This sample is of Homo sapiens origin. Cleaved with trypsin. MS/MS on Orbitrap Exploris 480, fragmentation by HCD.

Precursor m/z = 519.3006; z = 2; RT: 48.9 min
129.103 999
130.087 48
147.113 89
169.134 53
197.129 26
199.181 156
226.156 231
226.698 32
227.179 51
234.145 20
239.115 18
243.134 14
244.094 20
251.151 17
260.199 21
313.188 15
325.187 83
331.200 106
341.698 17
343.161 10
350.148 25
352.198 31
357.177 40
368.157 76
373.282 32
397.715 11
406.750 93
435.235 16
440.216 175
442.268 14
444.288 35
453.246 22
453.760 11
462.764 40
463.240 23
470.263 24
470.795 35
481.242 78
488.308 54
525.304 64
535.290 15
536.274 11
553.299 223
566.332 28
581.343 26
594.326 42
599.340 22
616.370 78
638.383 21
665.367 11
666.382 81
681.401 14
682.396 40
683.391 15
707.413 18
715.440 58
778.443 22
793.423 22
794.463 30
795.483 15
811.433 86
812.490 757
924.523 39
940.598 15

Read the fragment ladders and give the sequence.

The precursor at m/z 519.3006 with charge 2+ has a neutral mass of 1036.587 Da.

y series, C-terminal residue first, counted from water plus a proton (19.018):
y1 147.113: +128.095 = K
y2 234.145: +87.032 = S
y3 331.200: +97.055 = P
y4 444.288: +113.088 = L/I
y5 581.343: +137.055 = H
y6 682.396: +101.053 = T
y7 811.433: +129.037 = E
y8 924.523: +113.090 = L/I
Subtracting the last y ion from MH+: 113.07 = L/I

b ions read from the N-terminal end; the starting point is a proton (1.007):
b2 227.179: +226.172 = maybe L/I + L/I
b 594.326: +367.147 = a gap, not read here
b 707.413: +113.087 = L/I
From the final b ion to the whole peptide (MH+ minus water): 312.17 = a gap, not read here

The matching sequence is LLETHLPSK, which has a calculated mass of 1036.592 Da. Telling L from I takes more than these masses.

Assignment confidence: almost certain, 99%
What each peak is: 129.10: y1-H2O | 130.09: y1-NH3 | 147.11: y1 | 199.18: a2 | 227.18: b2 | 234.15: y2 | 313.19: y3-H2O | 331.20: y3 | 341.70: y6++ | 397.72: y7-NH3++ | 444.29: y4 | 453.76: y8-H2O++ | 462.76: y8++ | 566.33: a5 | 581.34: y5 | 594.33: b5 | 665.37: y6-NH3 | 682.40: y6 | 707.41: b6 | 793.42: y7-H2O | 811.43: y7 | 924.52: y8